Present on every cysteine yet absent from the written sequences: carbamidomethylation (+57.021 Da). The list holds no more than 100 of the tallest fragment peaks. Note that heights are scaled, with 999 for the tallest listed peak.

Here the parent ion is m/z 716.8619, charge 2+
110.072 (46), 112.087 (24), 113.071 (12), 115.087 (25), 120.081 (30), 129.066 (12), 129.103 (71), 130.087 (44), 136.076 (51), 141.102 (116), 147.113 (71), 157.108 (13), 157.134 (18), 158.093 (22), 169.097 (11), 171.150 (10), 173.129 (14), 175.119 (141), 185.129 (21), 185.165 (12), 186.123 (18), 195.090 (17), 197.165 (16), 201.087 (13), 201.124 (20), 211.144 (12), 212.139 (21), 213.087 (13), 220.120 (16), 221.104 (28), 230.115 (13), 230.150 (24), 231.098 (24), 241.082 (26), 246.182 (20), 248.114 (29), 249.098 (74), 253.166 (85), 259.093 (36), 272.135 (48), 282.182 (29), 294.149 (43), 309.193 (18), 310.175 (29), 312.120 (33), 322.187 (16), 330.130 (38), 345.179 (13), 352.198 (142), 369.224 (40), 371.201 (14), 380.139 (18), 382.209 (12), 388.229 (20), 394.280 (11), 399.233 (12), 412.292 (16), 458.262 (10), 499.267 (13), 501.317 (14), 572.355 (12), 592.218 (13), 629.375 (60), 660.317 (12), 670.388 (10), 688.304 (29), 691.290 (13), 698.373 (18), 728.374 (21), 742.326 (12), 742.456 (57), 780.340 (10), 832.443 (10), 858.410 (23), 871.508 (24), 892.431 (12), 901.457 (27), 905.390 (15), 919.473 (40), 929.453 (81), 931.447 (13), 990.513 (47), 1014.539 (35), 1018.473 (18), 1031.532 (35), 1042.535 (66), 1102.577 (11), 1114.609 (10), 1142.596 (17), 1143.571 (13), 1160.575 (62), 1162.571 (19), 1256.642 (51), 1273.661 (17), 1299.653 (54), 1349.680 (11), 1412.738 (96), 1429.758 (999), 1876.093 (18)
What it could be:
1) EEALASTEQEVVK | 0.90
Mods: none; Theoretical neutral mass: 1431.7093 Da; Share of listed intensity explained: 12%; Cleavages seen: 7 of 12; Neutral mass: 1431.709 Da; Order not fixed by the main ion series: T7-V11
Annotation: 129.10 -> y1-H2O, 130.09 -> y1-NH3, 147.11 -> y1, 231.10 -> a2, 241.08 -> b2-H2O, 246.18 -> y2, 259.09 -> b2, 312.12 -> b3-H2O, 330.13 -> b3, 832.44 -> y7, 901.46 -> y8-H2O, 919.47 -> y8, 990.51 -> y9

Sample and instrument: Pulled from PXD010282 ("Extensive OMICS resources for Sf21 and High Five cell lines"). Organisms in this study: Spodoptera frugiperda and Trichoplusia ni. Recorded for this sample: strain: Sf21; material: cells; extract: tryptic peptides, high pH reversed-phase prefractionated; method: MaxQuant Andromeda peak list, HCD FTMS. The sample was digested using trypsin. Fragment m/z values are singly charged equivalents where a charge could be assigned, and as recorded otherwise.